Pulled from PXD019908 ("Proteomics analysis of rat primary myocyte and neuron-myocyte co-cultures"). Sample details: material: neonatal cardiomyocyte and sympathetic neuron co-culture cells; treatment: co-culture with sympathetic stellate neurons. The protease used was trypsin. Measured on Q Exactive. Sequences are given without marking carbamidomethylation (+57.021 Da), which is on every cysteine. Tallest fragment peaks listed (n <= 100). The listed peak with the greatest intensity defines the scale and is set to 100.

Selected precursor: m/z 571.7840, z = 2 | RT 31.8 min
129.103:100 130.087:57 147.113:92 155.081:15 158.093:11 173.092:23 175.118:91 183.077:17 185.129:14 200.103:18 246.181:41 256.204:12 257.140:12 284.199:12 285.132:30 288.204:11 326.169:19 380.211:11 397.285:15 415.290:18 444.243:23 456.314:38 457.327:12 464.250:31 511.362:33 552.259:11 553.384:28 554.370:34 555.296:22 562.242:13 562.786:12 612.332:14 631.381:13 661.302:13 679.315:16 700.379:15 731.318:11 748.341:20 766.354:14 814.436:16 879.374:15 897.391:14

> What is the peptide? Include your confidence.
EAQNHVSMVK
Conf.: high, 99%

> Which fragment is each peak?
y1-H2O+ 129.10 | y1+ 147.11 | y1-NH3+ 130.09 | y2+ 246.18 | y4+ 464.25 | a2+ 173.09 | b7-H2O+ 748.34 | b2-H2O+ 183.08 | y7+ 814.44 | b6+ 679.32 | b8-H2O+ 879.37 | y6+ 700.38 | b8+ 897.39 | b7+ 766.35 | b6-H2O+ 661.30 | b5-H2O+ 562.24 | precursor-H2O++ 562.79

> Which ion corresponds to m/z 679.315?
Ion: b6+. m/z: 679.315. Corresponds to the first 6 residues (EAQNHV), charge 1+.

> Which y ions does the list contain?
y1, y2, y4, y6 and y7.

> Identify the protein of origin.
Nebulette (Nebl, D4A164), residues 774 to 783.